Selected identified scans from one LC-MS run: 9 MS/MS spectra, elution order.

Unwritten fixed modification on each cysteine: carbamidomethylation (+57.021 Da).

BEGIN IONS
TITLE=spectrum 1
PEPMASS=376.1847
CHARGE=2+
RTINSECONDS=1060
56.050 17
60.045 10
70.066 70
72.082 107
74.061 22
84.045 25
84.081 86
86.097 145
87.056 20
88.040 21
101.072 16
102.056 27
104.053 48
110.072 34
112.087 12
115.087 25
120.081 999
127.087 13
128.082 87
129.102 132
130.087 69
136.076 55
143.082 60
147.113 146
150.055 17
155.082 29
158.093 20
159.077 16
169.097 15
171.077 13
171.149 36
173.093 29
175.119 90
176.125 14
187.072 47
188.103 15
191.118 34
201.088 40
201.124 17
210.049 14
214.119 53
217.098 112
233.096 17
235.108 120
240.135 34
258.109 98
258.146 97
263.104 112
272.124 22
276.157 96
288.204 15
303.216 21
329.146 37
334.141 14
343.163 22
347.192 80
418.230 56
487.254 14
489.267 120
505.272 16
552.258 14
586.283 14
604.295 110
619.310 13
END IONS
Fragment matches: immonium E-H2O (84.05), immonium K-NH3 (84.08), immonium D (88.04), immonium E (102.06), int AA-CO (115.09), immonium F (120.08), y1-H2O (129.10), y1-NH3 (130.09), int AA (143.08), y1 (147.11), int DA-CO (159.08), int AE-CO (173.09), int DA (187.07), int AE (201.09), int AAA (214.12), a2 (235.11), int DAA (258.11), y2-H2O (258.15), b2 (263.10), int AAE (272.12), y2 (276.16), int DAAA (329.15), b3 (334.14), int AAAE (343.16), y3 (347.19), y4 (418.23), y5 (489.27), y6-H2O (586.28), y6 (604.30)
Candidate peptides:
  FDAAAEK, 99%
Precursor error: +0.0 ppm | Protein match: Guanyl-specific ribonuclease pgl-1 (pgl-1, Q9TZQ3) | Taxon: Caenorhabditis elegans | Order not shown by the fragments: none

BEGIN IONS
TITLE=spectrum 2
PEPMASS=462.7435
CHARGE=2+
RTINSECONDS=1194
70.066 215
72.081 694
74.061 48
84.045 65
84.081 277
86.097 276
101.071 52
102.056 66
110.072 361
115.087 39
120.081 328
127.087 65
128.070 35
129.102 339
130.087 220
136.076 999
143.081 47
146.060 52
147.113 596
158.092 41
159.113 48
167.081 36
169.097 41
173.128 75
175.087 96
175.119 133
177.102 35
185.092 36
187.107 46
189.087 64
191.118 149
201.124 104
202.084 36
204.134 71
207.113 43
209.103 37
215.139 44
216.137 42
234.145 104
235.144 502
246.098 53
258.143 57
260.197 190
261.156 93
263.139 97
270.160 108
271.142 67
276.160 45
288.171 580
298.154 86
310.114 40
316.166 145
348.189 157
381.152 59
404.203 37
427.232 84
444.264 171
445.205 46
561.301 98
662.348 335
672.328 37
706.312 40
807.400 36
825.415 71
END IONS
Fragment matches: immonium V (72.08), immonium T (74.06), immonium K-NH3 (84.08), y1-H2O (129.10), y1-NH3 (130.09), immonium Y (136.08), y1 (147.11), int TV-CO (173.13), y2-NH3 (187.11), int TV (201.12), int NS (202.08), y2 (204.13), a2 (235.14), y3 (261.16), b2 (263.14), y4 (348.19), y8-H2O²⁺ (404.20), y5-NH3 (445.21), y6 (561.30), y7 (662.35), y8-H2O (807.40), y8 (825.42)
Candidate peptides:
  VYTVNSGGK, 99%
Precursor error: +1.3 ppm | Protein match: Amino acid transporter transmembrane domain-containing protein (CELE_Y18D10A.23, Q9XW19) | Taxon: Caenorhabditis elegans | Order not shown by the fragments: V4-N5

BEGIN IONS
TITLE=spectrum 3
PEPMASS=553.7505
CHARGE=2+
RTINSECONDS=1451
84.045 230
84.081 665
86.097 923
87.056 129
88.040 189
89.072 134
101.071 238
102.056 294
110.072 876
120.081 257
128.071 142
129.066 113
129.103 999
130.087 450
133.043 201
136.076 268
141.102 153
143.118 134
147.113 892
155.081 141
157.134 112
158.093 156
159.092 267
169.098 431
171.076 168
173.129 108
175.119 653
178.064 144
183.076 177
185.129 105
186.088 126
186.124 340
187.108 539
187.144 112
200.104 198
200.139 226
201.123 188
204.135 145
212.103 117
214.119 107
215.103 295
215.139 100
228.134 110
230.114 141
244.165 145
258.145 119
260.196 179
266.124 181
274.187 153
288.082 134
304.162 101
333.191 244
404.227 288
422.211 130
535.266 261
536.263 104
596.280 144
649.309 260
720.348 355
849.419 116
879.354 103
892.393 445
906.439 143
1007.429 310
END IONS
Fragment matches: immonium N (87.06), immonium D (88.04), y1-NH3 (158.09), y1 (175.12), a2 (187.11), int ASA-H2O (212.10), b2 (215.10), int ASA (230.11), int DGD (288.08), y3 (333.19), y4 (404.23), y5 (535.27), y6 (649.31), y7 (720.35), y9 (892.39), y10 (1007.43)
Candidate peptides:
  VDGDANMASAR, 99%
Precursor error: +3.8 ppm | Protein match: Prostaglandin E synthase 2 (pges-2, Q21925) | Taxon: Caenorhabditis elegans | Order not shown by the fragments: G3-D4, S9-A10

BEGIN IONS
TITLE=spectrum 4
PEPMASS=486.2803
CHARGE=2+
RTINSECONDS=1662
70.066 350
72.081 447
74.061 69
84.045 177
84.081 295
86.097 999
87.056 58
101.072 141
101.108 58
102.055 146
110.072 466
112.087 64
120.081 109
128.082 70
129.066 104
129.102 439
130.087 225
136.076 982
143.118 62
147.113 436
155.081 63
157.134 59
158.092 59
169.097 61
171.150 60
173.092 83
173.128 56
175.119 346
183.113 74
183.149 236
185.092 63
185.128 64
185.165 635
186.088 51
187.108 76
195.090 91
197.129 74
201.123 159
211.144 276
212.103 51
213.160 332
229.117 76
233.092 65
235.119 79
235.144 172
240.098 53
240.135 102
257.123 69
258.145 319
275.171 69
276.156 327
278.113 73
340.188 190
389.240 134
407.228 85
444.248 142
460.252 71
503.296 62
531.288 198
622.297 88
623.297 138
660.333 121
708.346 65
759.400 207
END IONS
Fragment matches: immonium V (72.08), immonium E-H2O (84.05), immonium K-NH3 (84.08), immonium L/I (86.10), immonium Q (101.07), immonium K (101.11), immonium E (102.06), y1-H2O (129.10), y1-NH3 (130.09), y1 (147.11), a2 (185.17), b2 (213.16), int AGQ (257.12), y2-NH3 (258.15), y2 (275.17), y4 (460.25), y5 (531.29), y6 (660.33), y7 (759.40)
Candidate peptides:
  IVVEAGQQK, 99%
Precursor error: +1.3 ppm | Protein match: PUD1_2 domain-containing protein (ifas-1, Q4W516) | Taxon: Caenorhabditis elegans | Order not shown by the fragments: I1-V2, G6-Q7

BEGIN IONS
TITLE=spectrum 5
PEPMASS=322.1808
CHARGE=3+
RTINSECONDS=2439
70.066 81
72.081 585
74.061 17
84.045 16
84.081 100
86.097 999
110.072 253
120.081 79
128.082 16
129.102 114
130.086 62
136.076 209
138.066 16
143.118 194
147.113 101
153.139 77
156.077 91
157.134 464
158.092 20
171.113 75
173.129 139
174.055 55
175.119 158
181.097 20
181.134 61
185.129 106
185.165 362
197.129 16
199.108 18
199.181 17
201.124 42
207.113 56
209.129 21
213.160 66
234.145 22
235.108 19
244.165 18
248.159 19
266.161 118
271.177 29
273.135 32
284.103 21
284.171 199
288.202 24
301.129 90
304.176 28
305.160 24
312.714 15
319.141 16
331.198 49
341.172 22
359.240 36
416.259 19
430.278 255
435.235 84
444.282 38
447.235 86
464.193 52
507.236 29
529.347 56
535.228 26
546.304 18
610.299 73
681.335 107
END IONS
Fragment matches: immonium V (72.08), y1²⁺ (74.06), immonium K-NH3 (84.08), immonium L/I (86.10), immonium H (110.07), y1-H2O (129.10), y1-NH3 (130.09), immonium Y (136.08), int VA-CO (143.12), y1 (147.11), a2 (157.13), int VA (171.11), b2 (185.13), int LV-CO (185.17), int AY-CO (207.11), int LV (213.16), int AY (235.11), y2-H2O (266.16), int YH-CO (273.14), y2 (284.17), int YH (301.13), y5²⁺ (341.17), y3 (447.24), int YYH (464.19), int AYYH (535.23), y4 (610.30), y5 (681.34)
Candidate peptides:
  ALVAYYHK, 99%
Precursor error: +2.9 ppm | Protein match: Small ribosomal subunit protein uS9 (rps-16, Q22054) | Taxon: Caenorhabditis elegans | Order not shown by the fragments: A1-L2

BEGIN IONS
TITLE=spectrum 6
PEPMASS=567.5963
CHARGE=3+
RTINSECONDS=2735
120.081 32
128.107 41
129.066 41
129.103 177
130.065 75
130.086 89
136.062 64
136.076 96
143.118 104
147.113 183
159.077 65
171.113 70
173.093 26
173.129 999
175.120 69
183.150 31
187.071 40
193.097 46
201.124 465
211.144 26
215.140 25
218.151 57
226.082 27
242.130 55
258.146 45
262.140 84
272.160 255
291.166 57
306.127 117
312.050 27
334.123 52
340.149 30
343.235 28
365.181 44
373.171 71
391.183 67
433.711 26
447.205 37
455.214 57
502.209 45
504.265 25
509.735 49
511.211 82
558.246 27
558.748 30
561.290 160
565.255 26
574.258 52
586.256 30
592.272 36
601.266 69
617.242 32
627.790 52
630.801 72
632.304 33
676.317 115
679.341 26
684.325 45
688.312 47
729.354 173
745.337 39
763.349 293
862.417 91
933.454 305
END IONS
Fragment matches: y1-H2O (129.10), y1-NH3 (130.09), y1 (147.11), y2-NH3 (201.12), y2 (218.15), a2 (306.13), b2 (334.12), y7²⁺ (365.18), y8²⁺ (433.71), b3 (447.21), y5-NH3 (558.25), y11²⁺ (592.27), y12²⁺ (627.79), y6 (632.30), y13²⁺ (684.33), b6-H2O (688.31), y7 (729.35)
Candidate peptides:
  M[+15.9949]WIATSEHPGDQNAK, 99%
Precursor error: +2.7 ppm | Protein match: Piezo-type mechanosensitive ion channel component 1 (pezo-1, A0A061ACU2) | Taxon: Caenorhabditis elegans | Order not shown by the fragments: M1-W2, T5-E7, G10-N13

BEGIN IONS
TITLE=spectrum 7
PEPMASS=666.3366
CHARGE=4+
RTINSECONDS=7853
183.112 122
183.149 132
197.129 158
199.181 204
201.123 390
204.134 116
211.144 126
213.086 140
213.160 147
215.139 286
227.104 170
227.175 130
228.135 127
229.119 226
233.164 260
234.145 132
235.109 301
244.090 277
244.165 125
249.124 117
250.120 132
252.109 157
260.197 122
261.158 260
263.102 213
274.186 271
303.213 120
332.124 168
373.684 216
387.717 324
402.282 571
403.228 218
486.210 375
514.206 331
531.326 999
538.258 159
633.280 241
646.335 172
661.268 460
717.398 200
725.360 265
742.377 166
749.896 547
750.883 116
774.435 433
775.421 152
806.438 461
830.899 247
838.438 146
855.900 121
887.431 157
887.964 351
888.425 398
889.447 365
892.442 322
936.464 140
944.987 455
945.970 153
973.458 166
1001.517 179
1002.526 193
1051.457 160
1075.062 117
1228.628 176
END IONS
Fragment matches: int ID-CO (201.12), int PE (227.10), int IN (228.14), int ID (229.12), int FI-CO (233.16), a2 (235.11), int NH (252.11), int FI (261.16), b2 (263.10), y2 (303.21), y6²⁺ (387.72), y3 (402.28), a4 (486.21), b4 (514.21), y4 (531.33), a5 (633.28), b5 (661.27), y5 (717.40), y12²⁺ (749.90), y6 (774.44), y13²⁺ (806.44), b13²⁺ (830.90), b14²⁺ (887.43), y14²⁺ (887.96), y7 (889.45), y15-NH3²⁺ (936.46), y15²⁺ (944.99), b16²⁺ (973.46), y16²⁺ (1001.52), y8 (1002.53), b8 (1051.46), y17²⁺ (1075.06), y10 (1228.63)
Candidate peptides:
  FDNHFINYLNRPEIDGWEVRK, 99%
Precursor error: +3.2 ppm | Protein match: Cytochrome c oxidase subunit 5A, mitochondrial (cox-5A, P55954) | Taxon: Caenorhabditis elegans | Order not shown by the fragments: F1-D2, N3-H4, N10-R11, P12-E13, R20-K21

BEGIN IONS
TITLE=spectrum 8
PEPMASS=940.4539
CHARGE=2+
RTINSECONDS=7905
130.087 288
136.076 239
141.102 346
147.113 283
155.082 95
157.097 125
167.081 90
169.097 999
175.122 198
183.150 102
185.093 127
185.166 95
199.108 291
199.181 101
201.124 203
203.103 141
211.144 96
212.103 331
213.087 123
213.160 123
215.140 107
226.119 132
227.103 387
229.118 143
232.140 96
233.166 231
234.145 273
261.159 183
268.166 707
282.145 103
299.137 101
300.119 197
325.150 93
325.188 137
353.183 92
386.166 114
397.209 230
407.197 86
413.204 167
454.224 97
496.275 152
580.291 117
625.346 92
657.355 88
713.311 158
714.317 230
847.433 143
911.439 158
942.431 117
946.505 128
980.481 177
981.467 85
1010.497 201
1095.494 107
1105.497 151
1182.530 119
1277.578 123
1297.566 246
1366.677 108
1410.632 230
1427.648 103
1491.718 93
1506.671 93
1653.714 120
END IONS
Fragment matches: immonium Y (136.08), y1 (175.12), b3 (226.12), y4 (580.29), y7 (911.44), y8-CH4SO (946.51), y8 (1010.50), y11 (1366.68)
Candidate peptides:
  AGPNSSDQIVAM[+15.9949]LYQNR, 90%
Precursor error: +2.0 ppm | Protein match: Mitochondrial import receptor subunit tomm-70 (tomm-70, Q02335) | Taxon: Caenorhabditis elegans | Order not shown by the fragments: A1-P3, N4-S6, D7-I9, A11-L13, Y14-N16

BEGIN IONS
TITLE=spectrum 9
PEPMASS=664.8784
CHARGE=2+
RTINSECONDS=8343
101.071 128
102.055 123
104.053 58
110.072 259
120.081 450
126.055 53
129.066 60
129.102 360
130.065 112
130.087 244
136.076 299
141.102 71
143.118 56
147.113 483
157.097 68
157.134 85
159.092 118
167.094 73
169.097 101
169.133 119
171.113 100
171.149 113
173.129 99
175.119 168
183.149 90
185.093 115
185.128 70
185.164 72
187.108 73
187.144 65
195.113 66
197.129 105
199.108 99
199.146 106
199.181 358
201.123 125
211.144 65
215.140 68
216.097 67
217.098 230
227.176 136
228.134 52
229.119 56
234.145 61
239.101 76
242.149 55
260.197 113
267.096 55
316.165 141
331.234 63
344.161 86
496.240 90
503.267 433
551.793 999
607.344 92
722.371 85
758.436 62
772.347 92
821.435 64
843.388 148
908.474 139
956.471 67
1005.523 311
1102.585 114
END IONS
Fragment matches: immonium E (102.06), immonium F (120.08), y1-H2O (129.10), y1-NH3 (130.09), y1 (147.11), int PS-CO (157.10), int AL-CO (157.13), int SV-H2O (169.10), int LP-CO (183.15), int PS (185.09), int AL (185.13), int SV (187.11), int PP (195.11), a2 (199.18), int LP (211.14), b2 (227.18), y2 (260.20), y3 (331.23), int PPSVD (496.24), y9²⁺ (503.27), y10²⁺ (551.79), y5 (607.34), y6 (722.37), y7 (821.44), y8 (908.47), y9 (1005.52), y10 (1102.59)
Candidate peptides:
  LLPPSVDFEALK, 99%
Precursor error: +2.6 ppm | Order not shown by the fragments: F8-E9

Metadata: Species listed for the study: Caenorhabditis elegans and Homo sapiens. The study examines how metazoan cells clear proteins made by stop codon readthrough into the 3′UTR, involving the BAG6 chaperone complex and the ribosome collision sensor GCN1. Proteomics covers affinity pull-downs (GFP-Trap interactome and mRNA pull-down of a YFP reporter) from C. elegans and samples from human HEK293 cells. Digestion protease: trypsin. Run on Q Exactive HF, fragmented with HCD.